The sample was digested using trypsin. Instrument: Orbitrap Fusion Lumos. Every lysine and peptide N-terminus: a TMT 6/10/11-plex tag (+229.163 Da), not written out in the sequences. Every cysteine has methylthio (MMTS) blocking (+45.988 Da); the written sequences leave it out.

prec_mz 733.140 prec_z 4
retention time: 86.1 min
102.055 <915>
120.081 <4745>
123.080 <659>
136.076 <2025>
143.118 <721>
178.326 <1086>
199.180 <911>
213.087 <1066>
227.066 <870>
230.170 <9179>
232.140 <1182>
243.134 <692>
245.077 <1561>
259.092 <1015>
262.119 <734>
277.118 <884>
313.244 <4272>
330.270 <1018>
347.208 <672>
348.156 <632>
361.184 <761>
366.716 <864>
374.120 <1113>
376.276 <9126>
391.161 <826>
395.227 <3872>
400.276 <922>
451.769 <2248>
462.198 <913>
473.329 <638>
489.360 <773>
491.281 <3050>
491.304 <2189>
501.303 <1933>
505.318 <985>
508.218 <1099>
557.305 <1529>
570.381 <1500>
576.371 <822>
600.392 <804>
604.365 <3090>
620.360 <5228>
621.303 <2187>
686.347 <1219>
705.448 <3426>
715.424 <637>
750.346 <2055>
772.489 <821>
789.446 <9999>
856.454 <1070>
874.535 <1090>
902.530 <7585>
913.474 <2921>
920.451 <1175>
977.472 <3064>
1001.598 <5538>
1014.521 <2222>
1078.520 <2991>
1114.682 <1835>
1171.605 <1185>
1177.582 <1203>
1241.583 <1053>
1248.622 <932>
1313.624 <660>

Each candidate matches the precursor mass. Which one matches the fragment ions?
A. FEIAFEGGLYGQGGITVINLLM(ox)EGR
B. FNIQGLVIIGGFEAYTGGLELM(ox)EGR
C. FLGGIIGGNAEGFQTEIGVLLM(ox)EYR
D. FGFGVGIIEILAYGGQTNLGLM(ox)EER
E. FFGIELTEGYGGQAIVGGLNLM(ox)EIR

B
Count of matched b and y ions: 4 for A, 15 for B, 1 for C, 4 for D and 0 for E.

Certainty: 0.99
Matched peaks:
y2	232.140
y3	361.184
y4	508.218
y5	621.303
y6	750.346
y8	920.451
y9	977.472
y10	1078.520
y11	1241.583
b2	491.281
b3	604.365
b5	789.446
b6	902.530
b7	1001.598
b8	1114.682
y5-CH4SO	557.305
y6-CH4SO	686.347
y8-CH4SO	856.454
y9-CH4SO	913.474
y10-CH4SO	1014.521
y11-CH4SO	1177.582
y12-CH4SO	1248.622
a3	576.371
a6	874.535
internal-LE	243.134
internal-GGF	262.119
internal-FE	277.118
internal-FEA	348.156
internal-GGFE	391.161
imm(E)	102.055
imm(F)	120.081
imm(Y)	136.076
intact tag	230.170